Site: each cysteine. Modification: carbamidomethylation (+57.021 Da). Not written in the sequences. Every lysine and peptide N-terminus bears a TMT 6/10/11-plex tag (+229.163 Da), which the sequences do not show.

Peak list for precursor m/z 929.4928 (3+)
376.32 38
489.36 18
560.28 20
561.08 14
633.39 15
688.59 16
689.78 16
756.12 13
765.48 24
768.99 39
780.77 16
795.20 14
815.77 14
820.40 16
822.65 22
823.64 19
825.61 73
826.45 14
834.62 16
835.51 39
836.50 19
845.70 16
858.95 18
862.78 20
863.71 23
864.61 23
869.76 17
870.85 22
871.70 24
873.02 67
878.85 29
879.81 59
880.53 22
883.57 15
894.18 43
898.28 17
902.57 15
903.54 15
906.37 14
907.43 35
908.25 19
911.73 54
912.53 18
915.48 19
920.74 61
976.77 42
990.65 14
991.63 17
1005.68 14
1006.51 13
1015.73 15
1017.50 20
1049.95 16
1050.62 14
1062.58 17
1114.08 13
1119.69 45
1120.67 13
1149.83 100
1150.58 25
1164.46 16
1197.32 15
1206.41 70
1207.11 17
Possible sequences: {"IVDDCGGAFTMGTIGGGIFQAIK": "firm"}
Theoretical neutral mass: 2785.4549 Da; Share of listed intensity explained: 38%; Cleavages seen: 9 of 22; Species: Homo sapiens
Fragment ions: y1 376.32, y2 489.36, y3 560.28, y4 688.59, b13-H2O++ 768.99, b14-H2O++ 825.61, b14++ 834.62, y5 835.51, y5 13C 836.50, b18++ 976.77, y7 1005.68, b8 1017.50, y8 1062.58, b20++ 1114.08, y9 1119.69, y9 13C 1120.67, b21++ 1149.83, b22-H2O++ 1197.32, b22++ 1206.41

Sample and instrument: Biological source: Homo sapiens. Sample conditions: fraction: 2. Proteins were digested with trypsin. Mass spectrometer: Orbitrap Fusion Lumos. Fragmentation method: CID. Fragment masses are of low resolution, good to about 0.5 m/z.